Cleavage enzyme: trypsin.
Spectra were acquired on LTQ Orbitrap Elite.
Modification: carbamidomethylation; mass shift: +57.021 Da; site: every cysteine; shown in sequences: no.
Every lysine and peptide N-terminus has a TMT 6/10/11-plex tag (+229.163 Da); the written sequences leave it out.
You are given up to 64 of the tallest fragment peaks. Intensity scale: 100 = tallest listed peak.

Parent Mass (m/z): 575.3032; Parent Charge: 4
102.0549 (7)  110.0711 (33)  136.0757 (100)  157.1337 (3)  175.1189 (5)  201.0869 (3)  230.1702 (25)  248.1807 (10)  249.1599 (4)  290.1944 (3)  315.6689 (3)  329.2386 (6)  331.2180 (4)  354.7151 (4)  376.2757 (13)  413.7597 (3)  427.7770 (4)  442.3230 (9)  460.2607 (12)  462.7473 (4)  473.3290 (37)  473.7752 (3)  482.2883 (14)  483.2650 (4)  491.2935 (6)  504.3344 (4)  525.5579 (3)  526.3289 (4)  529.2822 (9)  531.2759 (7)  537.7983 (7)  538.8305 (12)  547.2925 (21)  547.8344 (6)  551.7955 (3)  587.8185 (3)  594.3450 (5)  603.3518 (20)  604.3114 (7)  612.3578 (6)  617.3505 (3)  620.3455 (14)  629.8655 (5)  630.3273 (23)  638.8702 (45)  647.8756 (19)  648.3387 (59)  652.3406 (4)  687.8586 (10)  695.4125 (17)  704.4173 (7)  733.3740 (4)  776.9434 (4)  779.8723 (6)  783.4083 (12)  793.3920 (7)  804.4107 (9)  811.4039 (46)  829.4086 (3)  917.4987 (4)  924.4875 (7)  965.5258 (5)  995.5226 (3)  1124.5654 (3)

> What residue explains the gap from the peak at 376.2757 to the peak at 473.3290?
The residue mass of proline (P) is 97.0528, which matches the gap of 97.0533.

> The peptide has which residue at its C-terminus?
Lysine, symbol K.

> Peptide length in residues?
Number of residues: 15.

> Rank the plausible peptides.
TESTYLAEIHRQS[Phospho]PK
Estimated probability: 99%

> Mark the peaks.
102.0549: E immonium, 110.0711: H immonium, 136.0757: Y immonium, 201.0869: internal AE, 230.1702: tag ion, 331.2180: b1, 376.2757: y1, 413.7597: y5-98^2+, 460.2607: b2, 462.7473: y5^2+, 473.3290: y2, 482.2883: y6-98^2+, 529.2822: b3-18, 531.2759: y6^2+, 538.8305: y7-98^2+, 547.2925: b3, 587.8185: y7^2+, 603.3518: y8-98^2+, 620.3455: a4, 630.3273: b4-18, 638.8702: y9-98^2+, 648.3387: b4, 652.3406: y8^2+, 687.8586: b10^2+, 695.4125: y10-98^2+, 776.9434: y11-98^2+, 783.4083: a5, 793.3920: b5-18, 811.4039: b5, 924.4875: b6, 995.5226: b7, 1124.5654: b8

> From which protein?
GRAM domain containing 1B (Gramd1b, A0ABK0LIC7), residues 682 to 696 (other genes whose proteins hold it: 1).

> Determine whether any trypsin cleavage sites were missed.
Missed after R11; count 1.

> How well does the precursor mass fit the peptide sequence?
Theoretical m/z = 575.3028, thus error = +0.6 ppm.